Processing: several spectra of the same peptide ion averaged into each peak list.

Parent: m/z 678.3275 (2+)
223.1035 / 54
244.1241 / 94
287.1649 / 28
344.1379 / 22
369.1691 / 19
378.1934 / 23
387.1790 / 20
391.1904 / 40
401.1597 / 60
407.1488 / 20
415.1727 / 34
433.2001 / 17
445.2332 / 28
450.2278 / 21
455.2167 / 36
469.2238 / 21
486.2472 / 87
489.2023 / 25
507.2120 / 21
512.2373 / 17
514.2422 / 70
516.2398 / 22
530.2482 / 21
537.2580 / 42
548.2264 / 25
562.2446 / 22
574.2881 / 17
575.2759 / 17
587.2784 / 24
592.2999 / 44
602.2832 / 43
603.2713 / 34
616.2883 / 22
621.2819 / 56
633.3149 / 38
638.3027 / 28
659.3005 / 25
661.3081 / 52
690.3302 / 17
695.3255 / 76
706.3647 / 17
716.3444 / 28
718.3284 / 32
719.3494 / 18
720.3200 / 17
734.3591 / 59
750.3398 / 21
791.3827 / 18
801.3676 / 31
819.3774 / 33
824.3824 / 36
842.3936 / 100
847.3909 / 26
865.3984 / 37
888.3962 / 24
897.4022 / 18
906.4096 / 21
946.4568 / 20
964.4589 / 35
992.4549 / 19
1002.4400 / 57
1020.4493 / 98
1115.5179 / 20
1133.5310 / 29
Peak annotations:
223.10	y2
344.14	b3
401.16	b4
415.17	internal-EDGI
433.20	internal-DGIF
450.23	y5
486.25	a5
514.24	b5
537.26	y6
633.31	a6
638.30	y7
661.31	b6
690.33	a7
695.33	y8
718.33	b7
791.38	a8
801.37	b8-18
819.38	b8
824.38	y9-18
842.39	y9
888.40	b9-18
906.41	b9
992.45	a11
1002.44	b11-18
1020.45	b11
1115.52	b12-18
1133.53	b12
Top hit: VEDGIFGTSGGIGF [very strong, 99%]
Cleavages seen: 9 of 13 | Residues whose order the peaks leave open: V1-D3, G13-F14

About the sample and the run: Sample source (organism): Zea mays. Fragmentation method: CID.